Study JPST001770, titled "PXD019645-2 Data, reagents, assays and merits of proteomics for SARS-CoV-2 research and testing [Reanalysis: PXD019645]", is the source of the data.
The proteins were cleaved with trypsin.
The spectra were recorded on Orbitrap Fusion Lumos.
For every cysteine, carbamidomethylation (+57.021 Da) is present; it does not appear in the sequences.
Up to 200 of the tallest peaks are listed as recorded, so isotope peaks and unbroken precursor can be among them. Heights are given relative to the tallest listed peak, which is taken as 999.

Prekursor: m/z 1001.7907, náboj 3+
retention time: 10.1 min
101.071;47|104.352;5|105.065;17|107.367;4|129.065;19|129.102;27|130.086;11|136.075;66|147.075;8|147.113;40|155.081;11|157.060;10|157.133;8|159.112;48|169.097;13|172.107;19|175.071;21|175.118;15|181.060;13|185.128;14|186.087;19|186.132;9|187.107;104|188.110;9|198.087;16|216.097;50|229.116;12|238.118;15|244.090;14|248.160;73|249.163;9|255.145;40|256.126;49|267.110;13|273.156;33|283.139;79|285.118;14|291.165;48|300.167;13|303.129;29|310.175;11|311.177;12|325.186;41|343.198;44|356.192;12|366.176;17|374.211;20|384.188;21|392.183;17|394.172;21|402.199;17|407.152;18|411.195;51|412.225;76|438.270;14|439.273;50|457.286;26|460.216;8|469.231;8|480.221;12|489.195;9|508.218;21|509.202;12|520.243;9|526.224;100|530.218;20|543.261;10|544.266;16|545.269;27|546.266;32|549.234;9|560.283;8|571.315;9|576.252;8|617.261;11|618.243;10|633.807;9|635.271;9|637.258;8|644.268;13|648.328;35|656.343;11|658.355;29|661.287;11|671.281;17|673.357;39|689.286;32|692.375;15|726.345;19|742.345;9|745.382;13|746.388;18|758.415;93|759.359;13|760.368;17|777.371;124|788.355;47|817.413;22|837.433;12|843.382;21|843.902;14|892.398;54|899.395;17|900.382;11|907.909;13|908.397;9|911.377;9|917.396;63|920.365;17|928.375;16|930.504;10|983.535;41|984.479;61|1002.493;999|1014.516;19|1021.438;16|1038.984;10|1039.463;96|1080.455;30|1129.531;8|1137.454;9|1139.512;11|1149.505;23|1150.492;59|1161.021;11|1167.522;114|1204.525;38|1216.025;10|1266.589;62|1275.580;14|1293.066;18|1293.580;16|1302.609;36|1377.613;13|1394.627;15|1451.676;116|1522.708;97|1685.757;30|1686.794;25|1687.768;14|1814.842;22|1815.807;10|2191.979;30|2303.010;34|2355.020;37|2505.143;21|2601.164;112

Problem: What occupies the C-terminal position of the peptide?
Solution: Lysine, written K.

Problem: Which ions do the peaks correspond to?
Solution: 147.113: y1 +K, 248.160: y2 +T, 648.328: y5 +RED, 777.371: y6 +E, 892.398: y7 +D, 1039.463: y8 +F, 520.243: y8^2+, 1167.522: y9 +Q, 1266.589: y10 +V, 633.807: y10^2+, 1451.676: y12 +GQ, 726.345: y12^2+, 1522.708: y13 +A, 1685.757: y14 +Y, 843.382: y14^2+, 907.909: y15^2+ +E, 1038.984: y17^2+ +YV, 2191.979: y18 +D, 2505.143: y21 +GQQ, 187.107: b2 +VS, 402.199: b4 +SQ, 129.102: y1-H2O, 130.086: y1-NH3, 759.359: y6-H2O, 1149.505: y9-H2O, 1150.492: y9-NH3, 1377.613: y11-NH3, 899.395: y15-NH3^2+, 2303.010: y19-NH3, 1216.025: y20-NH3^2+, 1293.066: y22-NH3^2+, 169.097: b2-H2O, 256.126: b3-H2O, 384.188: b4-H2O, 159.112: a2, 129.065: internal-AG, 147.075: internal-SS-CO, 155.081: internal-PG, 157.060: internal-SS-H2O, 175.071: internal-SS, 186.087: internal-GQ, 198.087: internal-SQ-H2O, 216.097: internal-SQ, 229.116: internal-VE, 244.090: internal-QD, 283.139: internal-QPG, 285.118: internal-SSQ-H2O, 303.129: internal-SSQ, 356.192: internal-QVQ, 392.183: internal-YVE, 407.152: internal-QDY, 411.195: internal-QPGQ, 526.224: internal-PGQQD, 530.218: internal-DERE, 689.286: internal-PGQQDY, 101.071: Imm-Q, 136.075: Imm-Y, 188.110: b2 M+1, 249.163: y2 M+1

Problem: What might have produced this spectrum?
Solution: VSSQPGQQDYVEYAGQVQFDEREDTK, probability 0.99

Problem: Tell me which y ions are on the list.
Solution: y1, y2, y5, y6, y7, y8, y9, y10, y12, y13, y14, y15, y17, y18 and y21.